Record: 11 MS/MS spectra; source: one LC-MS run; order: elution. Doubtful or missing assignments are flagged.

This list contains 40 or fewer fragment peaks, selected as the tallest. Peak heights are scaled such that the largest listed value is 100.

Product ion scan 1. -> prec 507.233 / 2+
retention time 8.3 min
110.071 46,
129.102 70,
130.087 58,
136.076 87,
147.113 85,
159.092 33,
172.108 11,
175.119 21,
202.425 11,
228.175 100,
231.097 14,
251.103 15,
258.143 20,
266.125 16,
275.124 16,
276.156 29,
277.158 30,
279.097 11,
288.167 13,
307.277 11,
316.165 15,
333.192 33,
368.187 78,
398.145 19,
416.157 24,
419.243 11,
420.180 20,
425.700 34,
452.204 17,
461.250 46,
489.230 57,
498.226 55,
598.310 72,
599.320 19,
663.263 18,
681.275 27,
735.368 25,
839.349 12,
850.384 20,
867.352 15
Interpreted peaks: Imm-Y (136.076); y1 (147.113); y6++ (368.187); y5 (598.310); y1-H2O (129.102); y1-NH3 (130.087); precursor-H2O++ (498.226); Imm-H (110.071); y4 (461.250); y7++ (425.700); y2 (333.192); Imm-W (159.092); b6 (681.275); y6 (735.368); b3 (416.157); b3-H2O (398.145); b6-H2O (663.263); internal HGAW (452.204); internal HGA (266.125); internal HH (275.124); a2 (251.103); y2-NH3 (316.165); b7 (867.352); b2 (279.097)
Peptide call: YDHHGAWK (firm, 99%)
Chemical formula: C47H60N14O12 | Theoretical neutral mass: 1012.4515 Da | Explained intensity: 70% | Order not shown by the fragments: G5-A6

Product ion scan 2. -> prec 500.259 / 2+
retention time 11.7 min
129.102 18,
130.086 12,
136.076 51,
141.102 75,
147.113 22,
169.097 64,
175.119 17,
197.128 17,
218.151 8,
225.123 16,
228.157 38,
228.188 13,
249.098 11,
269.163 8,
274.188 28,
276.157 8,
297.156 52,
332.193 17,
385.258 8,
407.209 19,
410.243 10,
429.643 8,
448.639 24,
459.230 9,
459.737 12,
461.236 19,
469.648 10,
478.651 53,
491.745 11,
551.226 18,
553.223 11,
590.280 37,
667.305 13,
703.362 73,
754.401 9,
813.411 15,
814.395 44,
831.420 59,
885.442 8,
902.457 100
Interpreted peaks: y8 (902.457); a2 (141.102); y6 (703.362); b2 (169.097); y7 (831.420); b3 (297.156); y7-NH3 (814.395); y5 (590.280); y1 (147.113); y4 (461.236); y7-H2O++ (407.209); y1-H2O (129.102); y3 (332.193); y7-H2O (813.411); y1-NH3 (130.086); precursor-NH3++ (491.745); b4 (410.243); y2 (218.151); a3 (269.163)
Peptide call: PAQLEENAK (firm, 99%)
Chemical formula: C42H70N12O16 | Theoretical neutral mass: 998.5033 Da | Explained intensity: 64% | Order not shown by the fragments: none

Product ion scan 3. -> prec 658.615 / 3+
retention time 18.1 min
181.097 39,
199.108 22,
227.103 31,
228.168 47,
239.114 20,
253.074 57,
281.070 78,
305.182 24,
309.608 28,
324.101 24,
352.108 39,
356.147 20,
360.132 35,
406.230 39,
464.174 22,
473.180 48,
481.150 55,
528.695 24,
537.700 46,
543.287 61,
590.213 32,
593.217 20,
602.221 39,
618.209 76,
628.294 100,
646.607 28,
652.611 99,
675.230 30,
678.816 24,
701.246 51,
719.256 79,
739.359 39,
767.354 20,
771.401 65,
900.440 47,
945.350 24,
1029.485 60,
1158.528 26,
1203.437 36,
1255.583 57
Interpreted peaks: y11++ (628.294); precursor-H2O+++ (652.611); b6 (719.256); b2 (281.070); b5 (618.209); y7 (771.401); y5 (543.287); y9 (1029.485); y11 (1255.583); a2 (253.074); b4 (481.150); b6-H2O (701.246); b8++ (473.180); y8 (900.440); b9++ (537.700); y4 (406.230); b10++ (602.221); internal TP-H2O (181.097); b3 (352.108); b10 (1203.437); b6++ (360.132); a5 (590.213); internal PE (227.103); b5++ (309.608); y10 (1158.528); b8 (945.350); b9-H2O++ (528.695); y12++ (678.816); y3 (305.182); internal TP (199.108); b8-H2O++ (464.174); internal HT (239.114); internal PEE (356.147); b10-H2O++ (593.217)
Peptide call: C[+39.9949]HAEHTPEEEIDHTGTK (fair, 75%)

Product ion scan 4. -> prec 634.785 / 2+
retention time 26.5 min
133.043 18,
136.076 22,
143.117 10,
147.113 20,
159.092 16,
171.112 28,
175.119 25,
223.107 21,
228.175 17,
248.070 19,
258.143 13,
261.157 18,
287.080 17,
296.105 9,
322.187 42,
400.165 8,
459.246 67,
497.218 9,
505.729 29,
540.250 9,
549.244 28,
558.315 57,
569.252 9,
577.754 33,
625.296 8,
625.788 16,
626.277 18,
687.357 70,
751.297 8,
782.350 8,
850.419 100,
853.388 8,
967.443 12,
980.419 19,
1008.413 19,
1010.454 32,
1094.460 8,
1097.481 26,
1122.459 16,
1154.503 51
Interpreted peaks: no ion series assigned
Peptide call: no reliable match

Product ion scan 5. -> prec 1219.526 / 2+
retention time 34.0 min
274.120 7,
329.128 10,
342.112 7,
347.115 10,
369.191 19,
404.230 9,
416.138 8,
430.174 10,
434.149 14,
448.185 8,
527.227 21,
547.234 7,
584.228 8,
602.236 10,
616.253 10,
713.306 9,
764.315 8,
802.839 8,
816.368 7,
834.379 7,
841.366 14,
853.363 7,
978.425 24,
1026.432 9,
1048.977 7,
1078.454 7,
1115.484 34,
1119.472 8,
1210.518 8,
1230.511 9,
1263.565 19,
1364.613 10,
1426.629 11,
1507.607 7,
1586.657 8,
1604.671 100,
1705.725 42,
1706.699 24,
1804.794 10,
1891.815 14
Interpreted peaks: y12 (1604.671); y13 (1705.725); y8 (1115.484); y7 (978.425); y3 (527.227); b3-H2O (369.191); y6 (841.366); y15 (1891.815); internal SWC[+57.0215] (434.149); internal WC[+57.0215] (347.115); b5-H2O (616.253); y14 (1804.794); y16++ (1026.432); y4 (713.306); y9 (1230.511); y12++ (802.839); internal PNYDHH (764.315); y12-H2O (1586.657); internal SWC[+57.0215]-H2O (416.138); internal C[+57.0215]SVT (448.185); y17++ (1119.472); precursor-H2O++ (1210.518); b4 (547.234); y13++ (853.363); b7-H2O (816.368); internal SW (274.120); b17++ (1048.977); b7 (834.379); y11 (1507.607); y2 (342.112)
Peptide call: ISWC[+57.0215]SVTPNYDHHGAWK[+57.0215]YC[+57.0215] (good, 90%)
Chemical formula: C109H148N30O31S2 | Theoretical neutral mass: 2437.0368 Da | Explained intensity: 79% | Order not shown by the fragments: I1-S2, N9-Y10, G14-A15, Y18-C19

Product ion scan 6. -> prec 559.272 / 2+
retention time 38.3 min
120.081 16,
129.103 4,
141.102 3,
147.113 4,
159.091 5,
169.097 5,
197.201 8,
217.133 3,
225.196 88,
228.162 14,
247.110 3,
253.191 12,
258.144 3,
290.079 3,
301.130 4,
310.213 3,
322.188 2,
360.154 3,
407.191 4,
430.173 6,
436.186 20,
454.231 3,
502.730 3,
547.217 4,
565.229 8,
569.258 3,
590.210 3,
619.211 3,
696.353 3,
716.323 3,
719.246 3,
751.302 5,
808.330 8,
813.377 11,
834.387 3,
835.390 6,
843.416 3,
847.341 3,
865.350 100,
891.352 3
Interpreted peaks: y7 (865.350); a2 (225.196); y3 (436.186); b2 (253.191); y4 (565.229); y6 (808.330); internal GGWE (430.173); y5 (751.302); Imm-W (159.091); internal GGW (301.130); y1-H2O (129.103); y4-H2O (547.217); y1 (147.113); internal EC[+57.0215] (290.079); b3 (310.213); y2-H2O (258.144); y7-H2O (847.341)
Peptide call: [+26.0157]-IIGGWEC[+57.0215]EK (fair, 65%)

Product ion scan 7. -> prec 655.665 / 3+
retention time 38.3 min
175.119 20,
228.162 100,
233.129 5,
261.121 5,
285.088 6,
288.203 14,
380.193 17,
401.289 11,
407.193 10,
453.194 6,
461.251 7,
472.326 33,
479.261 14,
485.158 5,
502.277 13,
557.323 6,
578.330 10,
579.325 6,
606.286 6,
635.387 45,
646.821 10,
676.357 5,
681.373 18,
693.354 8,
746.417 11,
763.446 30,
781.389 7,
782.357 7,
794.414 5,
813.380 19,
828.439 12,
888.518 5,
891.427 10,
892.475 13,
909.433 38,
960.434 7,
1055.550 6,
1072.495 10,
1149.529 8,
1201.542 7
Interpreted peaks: y5 (635.387); b8 (909.433); y4 (472.326); y6 (763.446); y1 (175.119); b3 (380.193); y2 (288.203); b4 (479.261); y6-NH3 (746.417); y3 (401.289); b9 (1072.495); b5 (578.330); b8-H2O (891.427); b6 (693.354); b13++ (782.357); b10 (1201.542); b4-H2O (461.251); y8 (1055.550); b7 (794.414)
Peptide call: EIHVVDTDYEQYAILR via the M+1 peak (firm, 99%)
Chemical formula: C88H134N22O29 | Theoretical neutral mass: 1962.9687 Da | Explained intensity: 53% | Order not shown by the fragments: E1-H3

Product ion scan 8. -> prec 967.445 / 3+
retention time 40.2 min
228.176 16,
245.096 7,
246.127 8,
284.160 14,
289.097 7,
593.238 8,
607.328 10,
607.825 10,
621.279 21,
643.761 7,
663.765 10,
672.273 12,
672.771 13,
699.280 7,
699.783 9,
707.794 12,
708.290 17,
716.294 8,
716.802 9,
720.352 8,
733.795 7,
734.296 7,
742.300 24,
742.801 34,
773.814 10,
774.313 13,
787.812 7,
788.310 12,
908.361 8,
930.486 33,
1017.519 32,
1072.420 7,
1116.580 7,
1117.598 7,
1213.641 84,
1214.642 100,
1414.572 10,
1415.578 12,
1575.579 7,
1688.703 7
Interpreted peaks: y10 13C (1214.642); y10 (1213.641); y7 (930.486); y8 (1017.519); y4 (621.279); b12++ 13C (708.290); internal PVS (284.160); b11++ 13C (672.771); b12++ (707.794); b11++ (672.273); b12 13C (1415.578); b13++ 13C (788.310); y10++ 13C (607.825); b12 (1414.572); b11-NH3++ (663.765); y10++ (607.328); b12-NH3++ 13C (699.783); y5 (720.352); b9++ (593.238); b7 (908.361); y9 (1116.580); b12-NH3++ (699.280); b2 (245.096); internal C[+57.0215]Q (289.097); b13++ (787.812); b10++ (643.761)
Peptide call: PM[+15.9949]EYSHFYNTGAC[+57.0215]IPVSPLVC[+57.0215]QWK (good, 95%)
Chemical formula: C131H190N32O37S3 | Theoretical neutral mass: 2899.3132 Da | Explained intensity: 75% | Order not shown by the fragments: P1-M2, E3-F7, Y8-N9, P18-L19, C21-K24

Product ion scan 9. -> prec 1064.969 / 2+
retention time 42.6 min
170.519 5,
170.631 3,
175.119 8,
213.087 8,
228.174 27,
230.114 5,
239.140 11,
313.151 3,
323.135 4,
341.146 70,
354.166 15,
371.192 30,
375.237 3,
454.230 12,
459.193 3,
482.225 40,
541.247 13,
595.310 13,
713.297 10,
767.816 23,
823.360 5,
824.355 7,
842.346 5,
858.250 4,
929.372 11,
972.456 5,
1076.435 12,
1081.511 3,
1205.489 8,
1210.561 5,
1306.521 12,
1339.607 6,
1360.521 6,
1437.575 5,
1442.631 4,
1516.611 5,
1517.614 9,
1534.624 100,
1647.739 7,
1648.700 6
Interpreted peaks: y13 (1534.624); internal PDQ (341.146); b4 (482.225); y13++ (767.816); b3 (354.166); b5 (595.310); y4 (541.247); y11 (1306.521); a4 (454.230); y9 (1076.435); b2 (239.140); y8 (929.372); y6 (713.297); y13-NH3 (1517.614); internal PD (213.087); y1 (175.119); y10 (1205.489); y14++ (824.355); y13-H2O (1516.611); y12 (1437.575); y7 (842.346); internal PMTE (459.193)
Peptide call: [+27.9949]-LPDQLPMTEFSEGDNHDR (good, 90%)
Chemical formula: C89H133N25O34S | Theoretical neutral mass: 2127.9167 Da | Explained intensity: 75% | Order not shown by the fragments: L1-P2, G13-D14, N15-D17

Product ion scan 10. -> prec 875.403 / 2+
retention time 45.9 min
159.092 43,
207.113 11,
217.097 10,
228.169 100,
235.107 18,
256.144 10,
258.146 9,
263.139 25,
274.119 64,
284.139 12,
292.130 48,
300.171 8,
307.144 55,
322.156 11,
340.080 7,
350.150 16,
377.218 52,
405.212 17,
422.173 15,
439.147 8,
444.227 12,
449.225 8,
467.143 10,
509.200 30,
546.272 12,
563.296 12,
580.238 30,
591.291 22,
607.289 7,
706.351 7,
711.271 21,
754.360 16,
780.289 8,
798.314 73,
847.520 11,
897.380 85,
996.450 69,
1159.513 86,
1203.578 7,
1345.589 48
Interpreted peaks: y10 (1159.513); y8 (897.380); y7 (798.314); y9 (996.450); b3-H2O (274.119); y2 (307.144); a4 (377.218); y11 (1345.589); b3 (292.130); Imm-W (159.092); y5 (580.238); y4 (509.200); internal YV (263.139); b5 (591.291); y6 (711.271); b2 (235.107); b4 (405.212); internal WY (350.150); b6 (754.360); y3 (422.173); internal SGLW (444.227); a5 (563.296); a2 (207.113); internal WY-CO (322.156); b2-H2O (217.097); internal SGL (258.146); internal LW (300.171); y7-H2O (780.289)
Peptide call: FSGLWYVVSMASDC[+57.0215]K (firm, 99%)
Chemical formula: C79H116N18O23S2 | Theoretical neutral mass: 1748.7902 Da | Explained intensity: 82% | Order not shown by the fragments: F1-S2, C14-K15

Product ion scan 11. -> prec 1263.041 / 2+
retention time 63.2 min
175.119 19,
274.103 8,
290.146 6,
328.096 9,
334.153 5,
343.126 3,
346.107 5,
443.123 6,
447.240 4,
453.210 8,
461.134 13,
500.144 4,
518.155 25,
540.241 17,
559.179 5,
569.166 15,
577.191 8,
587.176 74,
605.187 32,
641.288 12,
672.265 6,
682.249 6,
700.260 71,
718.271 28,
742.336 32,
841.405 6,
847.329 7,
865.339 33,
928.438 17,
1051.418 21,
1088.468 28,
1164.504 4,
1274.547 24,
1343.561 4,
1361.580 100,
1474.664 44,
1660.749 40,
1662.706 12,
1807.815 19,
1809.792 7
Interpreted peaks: y11 (1361.580); b6-H2O (587.176); b7-H2O (700.260); y12 (1474.664); y13 (1660.749); b8 (865.339); b6 (605.187); y6 (742.336); y9 (1088.468); b7 (718.271); b5 (518.155); y10 (1274.547); b9 (1051.418); y1 (175.119); y14 (1807.815); y8 (928.438); y4 (540.241); b4 (461.134); y5 (641.288); b3-H2O (328.096); a6 (577.191); y3 (453.210); internal TDG (274.103); b8-H2O (847.329); y7 (841.405); b4-H2O (443.123); y2 (290.146); internal FW (334.153); b3 (346.107); b10 (1164.504); y11-H2O (1343.561); b5-H2O (500.144); internal LFW (447.240)
Peptide call: C[+39.9949]TTDGSLFWISWC[+57.0215]SVTTSYDR (fair, 70%)

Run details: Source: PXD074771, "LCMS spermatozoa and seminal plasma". Taxonomy: Equus caballus. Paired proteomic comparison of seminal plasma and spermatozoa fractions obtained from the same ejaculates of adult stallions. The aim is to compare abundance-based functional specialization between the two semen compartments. The sample: material: spermatozoa (semen pellet). Protein digestion was performed with trypsin. Instrument: Q Exactive HF; fragmentation: HCD.